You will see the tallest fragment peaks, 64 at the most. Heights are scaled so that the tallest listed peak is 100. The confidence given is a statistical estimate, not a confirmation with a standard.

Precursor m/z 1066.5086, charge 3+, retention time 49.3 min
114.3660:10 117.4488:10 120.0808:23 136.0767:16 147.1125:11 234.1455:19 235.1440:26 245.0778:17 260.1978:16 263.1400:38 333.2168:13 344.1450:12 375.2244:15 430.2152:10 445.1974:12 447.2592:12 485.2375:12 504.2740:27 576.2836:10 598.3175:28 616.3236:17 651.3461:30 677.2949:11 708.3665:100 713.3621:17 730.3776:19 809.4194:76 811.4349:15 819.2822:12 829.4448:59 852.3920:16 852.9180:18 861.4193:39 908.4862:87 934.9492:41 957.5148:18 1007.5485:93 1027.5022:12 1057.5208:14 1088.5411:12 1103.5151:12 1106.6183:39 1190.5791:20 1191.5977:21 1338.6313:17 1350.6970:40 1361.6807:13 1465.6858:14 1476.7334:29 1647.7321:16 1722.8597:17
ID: VGASSTINVQMDEDAESLDEVVVTGFGNVSK
Posterior probability: 0.99
Mods: none; Error: -1.3 ppm; Cleavages seen: 18 of 30; Species: Cellulophaga lytica
Peak assignments: 147.11 y1; 234.15 y2; 333.22 y3; 447.26 y4; 504.27 y5; 651.35 y6; 708.37 y7; 809.42 y8; 908.49 y9; 1007.55 y10; 1106.62 y11; 1350.70 y13; 616.32 b7; 730.38 b8; 829.44 b9; 957.51 b10; 1088.54 b11; 1647.73 b16; 485.24 b6-18; 598.32 b7-18; 811.43 b9-18; 245.08 internal DE; 344.15 internal DEV; 445.20 internal ESLD; 120.08 imm F

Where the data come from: The study's record names Cellulophaga lytica and Pseudosulfitobacter pseudonitzschiae. Recorded for this sample: material: cells from agar colonies; medium: RMAR agar (1.2% agar). The protease here was trypsin. Spectra were acquired by HCD fragmentation; the instrument was Orbitrap Exploris 480.